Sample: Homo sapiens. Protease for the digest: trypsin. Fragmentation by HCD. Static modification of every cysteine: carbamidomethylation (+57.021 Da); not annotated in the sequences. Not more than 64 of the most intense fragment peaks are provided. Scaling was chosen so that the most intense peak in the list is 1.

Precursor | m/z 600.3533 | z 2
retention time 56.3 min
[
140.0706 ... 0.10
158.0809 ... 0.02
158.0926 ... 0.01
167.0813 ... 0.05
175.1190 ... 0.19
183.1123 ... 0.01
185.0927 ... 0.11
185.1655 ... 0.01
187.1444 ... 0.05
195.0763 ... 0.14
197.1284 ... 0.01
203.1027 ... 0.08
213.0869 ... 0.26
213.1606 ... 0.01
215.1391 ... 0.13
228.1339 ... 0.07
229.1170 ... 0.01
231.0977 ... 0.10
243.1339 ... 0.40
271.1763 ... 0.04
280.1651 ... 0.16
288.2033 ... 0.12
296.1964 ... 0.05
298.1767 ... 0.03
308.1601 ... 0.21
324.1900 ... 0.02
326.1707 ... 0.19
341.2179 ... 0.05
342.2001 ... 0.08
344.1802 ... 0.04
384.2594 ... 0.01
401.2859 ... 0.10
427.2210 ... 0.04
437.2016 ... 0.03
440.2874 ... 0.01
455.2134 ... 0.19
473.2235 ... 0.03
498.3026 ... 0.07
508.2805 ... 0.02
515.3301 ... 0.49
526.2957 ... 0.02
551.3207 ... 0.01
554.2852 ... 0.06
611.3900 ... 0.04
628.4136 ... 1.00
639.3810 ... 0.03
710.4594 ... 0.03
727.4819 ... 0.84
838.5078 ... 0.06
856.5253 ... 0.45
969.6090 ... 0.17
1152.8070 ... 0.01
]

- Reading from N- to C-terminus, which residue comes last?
  Arginine (R)

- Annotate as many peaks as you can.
  175.1190,y1 +R
288.2033,y2 +L
401.2859,y3 +L
515.3301,y4 +N
628.4136,y5 +I
727.4819,y6 +V
856.5253,y7 +E
969.6090,y8 +L
231.0977,b2 +Q[Deamidated]T
344.1802,b3 +L
473.2235,b4 +E
158.0926,y1-17
271.1763,y2-17
384.2594,y3-17
498.3026,y4-17
611.3900,y5-17
710.4594,y6-17
838.5078,y7-18
213.0869,b2-18
326.1707,b3-18
455.2134,b4-18
554.2852,b5-18
203.1027,a2
185.1655,internal VI-28
187.1444,internal TL-28
197.1284,internal TL-18
213.1606,internal VI
215.1391,internal TL
228.1339,internal IN
229.1170,internal EV
243.1339,internal LE
324.1900,internal LEV-18
341.2179,internal INL
342.2001,internal LEV
440.2874,internal VINL

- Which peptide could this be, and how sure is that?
  Q[Deamidated]TLEVINLLR
Confidence in the match: 99%